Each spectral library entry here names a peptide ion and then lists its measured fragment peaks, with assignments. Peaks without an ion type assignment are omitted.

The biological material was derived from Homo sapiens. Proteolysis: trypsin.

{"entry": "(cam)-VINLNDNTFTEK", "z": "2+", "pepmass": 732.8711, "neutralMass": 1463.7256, "peakList": [[242.184, 28, "a2+"], [270.183, 11, "b2+"], [377.210, 8, "y3+"], [384.221, 22, "b3+"], [497.305, 7, "b4+"], [524.271, 11, "y4+"], [654.826, 7, "y11++"], [724.361, 10, "precursor-NH3++"], [739.354, 10, "y6+"], [854.380, 16, "y7+"], [968.436, 36, "y8+"], [1081.514, 7, "y9+"], [1178.547, 13, "y10-NH3+"], [1195.560, 100, "y10+"], [1308.644, 8, "y11+"]]}
P(correct): 0.85